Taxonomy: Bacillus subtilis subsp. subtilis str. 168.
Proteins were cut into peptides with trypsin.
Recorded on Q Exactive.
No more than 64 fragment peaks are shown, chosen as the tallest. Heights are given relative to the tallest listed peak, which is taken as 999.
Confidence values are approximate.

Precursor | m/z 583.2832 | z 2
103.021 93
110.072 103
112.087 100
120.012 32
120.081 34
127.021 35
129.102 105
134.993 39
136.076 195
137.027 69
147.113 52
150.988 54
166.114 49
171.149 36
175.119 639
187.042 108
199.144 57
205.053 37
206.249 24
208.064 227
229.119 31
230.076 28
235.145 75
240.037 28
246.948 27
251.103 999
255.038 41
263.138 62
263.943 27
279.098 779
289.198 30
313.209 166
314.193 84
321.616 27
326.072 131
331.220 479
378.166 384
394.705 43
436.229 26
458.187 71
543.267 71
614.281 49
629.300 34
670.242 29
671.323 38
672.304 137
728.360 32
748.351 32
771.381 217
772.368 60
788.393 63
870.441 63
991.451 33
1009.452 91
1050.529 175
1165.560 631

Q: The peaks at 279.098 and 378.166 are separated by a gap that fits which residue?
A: It works out to 99.068, which fits valine (V) (residue mass 99.068).

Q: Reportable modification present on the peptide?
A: No, there is none to report.

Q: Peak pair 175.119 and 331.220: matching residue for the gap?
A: That is a gap of 156.101, so it matches arginine (R) (residue mass 156.101).

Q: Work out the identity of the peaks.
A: y1 at 175.119 | y2 at 331.220 | y6 at 788.393 | y6²⁺ at 394.705 | y8 at 1050.529 | b2 at 279.098 | b3 at 378.166 | b8 at 991.451 | y2-H2O at 313.209 | y2-NH3 at 314.193 | y4-NH3 at 543.267 | y5-H2O at 671.323 | y5-NH3 at 672.304 | y6-NH3 at 771.381 | y7-NH3 at 870.441 | a2 at 251.103 | p at 1165.560 | VV-CO internal at 171.149 | VV internal at 199.144 | VE internal at 229.119 | ND internal at 230.076 | YV-CO internal at 235.145 | YV internal at 263.138 | VEND internal at 458.187 | immonium R-NH3 at 112.087 | immonium Y at 136.076

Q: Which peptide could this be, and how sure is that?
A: DYVVENDRR [almost certain]

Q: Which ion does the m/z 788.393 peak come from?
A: m/z 788.393 is y6: the last 6 residues (VENDRR), charge 1+.

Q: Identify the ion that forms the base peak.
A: The peak at m/z 251.103 is the ion a2, which here means the first 2 residues (DY), charge 1+, minus CO.